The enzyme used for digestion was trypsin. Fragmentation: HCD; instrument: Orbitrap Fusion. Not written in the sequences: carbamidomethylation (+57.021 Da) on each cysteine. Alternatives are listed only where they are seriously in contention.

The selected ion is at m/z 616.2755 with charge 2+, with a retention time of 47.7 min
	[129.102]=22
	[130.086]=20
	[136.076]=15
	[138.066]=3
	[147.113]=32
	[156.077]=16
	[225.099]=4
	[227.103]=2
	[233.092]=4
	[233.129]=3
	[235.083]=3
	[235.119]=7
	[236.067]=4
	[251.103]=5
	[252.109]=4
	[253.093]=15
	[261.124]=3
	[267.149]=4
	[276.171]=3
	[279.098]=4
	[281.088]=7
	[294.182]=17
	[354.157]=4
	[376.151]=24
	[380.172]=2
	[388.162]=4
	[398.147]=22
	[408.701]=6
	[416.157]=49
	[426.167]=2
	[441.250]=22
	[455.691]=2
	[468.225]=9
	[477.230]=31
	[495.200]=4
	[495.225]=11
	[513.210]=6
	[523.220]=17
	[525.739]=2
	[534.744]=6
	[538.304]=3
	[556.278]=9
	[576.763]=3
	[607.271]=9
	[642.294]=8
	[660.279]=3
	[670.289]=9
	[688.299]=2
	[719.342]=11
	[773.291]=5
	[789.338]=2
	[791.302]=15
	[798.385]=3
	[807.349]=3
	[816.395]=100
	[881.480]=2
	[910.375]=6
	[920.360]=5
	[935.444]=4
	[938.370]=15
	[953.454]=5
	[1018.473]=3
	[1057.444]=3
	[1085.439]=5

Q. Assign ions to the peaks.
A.
129.102,y1-H2O
130.086,y1-NH3
136.076,Imm-Y
147.113,y1
225.099,int DH-CO
233.129,int PY-CO
235.119,int HP
251.103,a2
253.093,int DH
261.124,int PY
276.171,y2-H2O
279.098,b2
294.182,y2
376.151,int PYD
388.162,a3
398.147,b3-H2O
408.701,y6 2+
416.157,b3
426.167,int YDF
441.250,y3
468.225,y7-H2O 2+
477.230,y7 2+
495.200,b4-H2O
513.210,b4
523.220,int PYDF
525.739,y8-H2O 2+
534.744,y8 2+
556.278,y4
607.271,precursor-H2O 2+
670.289,int PYDFF
719.342,y5
773.291,b6-H2O
791.302,b6
798.385,y6-H2O
816.395,y6
910.375,a7
920.360,b7-H2O
935.444,y7-H2O
938.370,b7
953.454,y7
1057.444,a8
1085.439,b8

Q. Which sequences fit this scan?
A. YDHPYDFFK [0.99]

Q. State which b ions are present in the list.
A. b2, b3, b4, b6, b7 and b8.

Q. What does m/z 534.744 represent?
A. m/z 534.744 is assigned as y8 2+, that is, the last 8 residues (DHPYDFFK), charge 2+.

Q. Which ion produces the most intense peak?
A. The ion y6 gives the peak at m/z 816.395; it corresponds to the last 6 residues (PYDFFK), charge 1+.

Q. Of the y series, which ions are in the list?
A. y1, y2, y3, y4, y5, y6, y7 and y8.